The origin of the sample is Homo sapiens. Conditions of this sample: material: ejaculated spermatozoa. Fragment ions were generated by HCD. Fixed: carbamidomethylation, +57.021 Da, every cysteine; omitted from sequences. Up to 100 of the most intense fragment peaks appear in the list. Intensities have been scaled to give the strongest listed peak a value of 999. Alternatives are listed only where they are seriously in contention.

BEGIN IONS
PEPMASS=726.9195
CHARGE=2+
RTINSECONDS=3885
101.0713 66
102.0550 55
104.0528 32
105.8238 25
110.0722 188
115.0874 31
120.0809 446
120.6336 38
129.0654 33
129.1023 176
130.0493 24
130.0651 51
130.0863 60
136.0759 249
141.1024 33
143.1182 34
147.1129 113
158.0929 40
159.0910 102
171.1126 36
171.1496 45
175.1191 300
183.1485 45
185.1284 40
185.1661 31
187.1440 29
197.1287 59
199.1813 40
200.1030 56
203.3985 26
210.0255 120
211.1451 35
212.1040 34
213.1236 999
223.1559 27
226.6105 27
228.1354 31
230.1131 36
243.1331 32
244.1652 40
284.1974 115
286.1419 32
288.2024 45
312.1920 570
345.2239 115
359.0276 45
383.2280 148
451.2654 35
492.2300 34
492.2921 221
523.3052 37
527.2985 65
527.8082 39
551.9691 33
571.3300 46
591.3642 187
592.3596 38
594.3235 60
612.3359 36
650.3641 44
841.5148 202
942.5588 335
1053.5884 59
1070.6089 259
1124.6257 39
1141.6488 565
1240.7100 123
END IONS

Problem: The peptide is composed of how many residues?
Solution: The peptide has 13 residues.

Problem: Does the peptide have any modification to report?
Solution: Modified: yes (acetylation on the N-terminus).

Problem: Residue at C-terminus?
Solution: Arginine, R.

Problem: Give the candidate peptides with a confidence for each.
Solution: (+42.01)-AVVAQTLHVFGLR
Probability correct: 99%
Other possibilities: none found

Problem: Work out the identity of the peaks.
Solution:
  213.1236 b2
  312.1920 b3
  1141.6488 y10
  120.0809 immonium F
  942.5588 y8
  175.1191 y1
  1070.6089 y9
  492.2921 y4
  841.5148 y7
  110.0722 immonium H
  591.3642 y5
  383.2280 b4
  1240.7100 y11
  284.1974 a3
  345.2239 y3
  101.0713 immonium Q
  527.2985 y9-NH3++
  594.3235 b6-H2O
  1053.5884 y9-NH3
  200.1030 AQ internal
  571.3300 y10++
  288.2024 y2
  185.1284 a2
  158.0929 y1-NH3
  1124.6257 y10-NH3
  171.1126 VA internal
  230.1131 QT internal
  612.3359 b6
  451.2654 TLHV internal
  143.1182 VA-CO internal
  212.1040 QT-H2O internal

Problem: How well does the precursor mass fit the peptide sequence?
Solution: Error -0.3 ppm vs. calculated m/z 726.9197.

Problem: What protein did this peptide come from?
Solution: Cilia- and flagella-associated protein 57 (CFAP57, Q96MR6), residues 3 to 15.

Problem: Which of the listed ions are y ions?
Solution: y1, y2, y3, y4, y5, y7, y8, y9, y10 and y11.

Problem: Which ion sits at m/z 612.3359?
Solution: m/z 612.3359 = b6; the first 6 residues (AVVAQT), charge 1+.